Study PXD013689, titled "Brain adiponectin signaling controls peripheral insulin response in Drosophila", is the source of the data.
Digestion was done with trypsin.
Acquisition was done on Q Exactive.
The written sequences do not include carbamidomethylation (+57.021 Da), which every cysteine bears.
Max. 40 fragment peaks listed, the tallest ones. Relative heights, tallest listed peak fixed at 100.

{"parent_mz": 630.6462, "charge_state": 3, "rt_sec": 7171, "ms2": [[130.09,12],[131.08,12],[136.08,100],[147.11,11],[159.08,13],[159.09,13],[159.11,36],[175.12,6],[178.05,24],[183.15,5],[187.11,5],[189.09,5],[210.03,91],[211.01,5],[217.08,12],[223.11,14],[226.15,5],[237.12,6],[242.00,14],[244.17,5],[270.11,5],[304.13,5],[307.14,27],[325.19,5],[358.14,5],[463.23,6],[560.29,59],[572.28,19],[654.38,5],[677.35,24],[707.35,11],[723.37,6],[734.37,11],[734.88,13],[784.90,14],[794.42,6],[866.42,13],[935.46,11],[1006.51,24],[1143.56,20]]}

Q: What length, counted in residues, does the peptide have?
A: A total of 17 residues.

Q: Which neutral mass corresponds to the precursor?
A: Subtract 1.00728 from the m/z and multiply the result by 3: 1888.917 Da.

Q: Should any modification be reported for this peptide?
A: No, none.

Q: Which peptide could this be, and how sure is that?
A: ASYTNPLHADLFPGVCK
Reliability: confident

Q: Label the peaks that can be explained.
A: 130.09 (y1-NH3); 131.08 (a2); 136.08 (Y immonium); 147.11 (y1); 159.08 (b2); 304.13 (b3-H2O); 307.14 (y2); 325.19 (int. NPL); 463.23 (y4); 560.29 (y5); 572.28 (y10(2+)); 677.35 (y12(2+)); 707.35 (y6); 734.37 (y13(2+)); 734.88 (y13(2+) isotope); 784.90 (y14(2+)); 866.42 (y15(2+)); 935.46 (y8); 1006.51 (y9); 1143.56 (y10)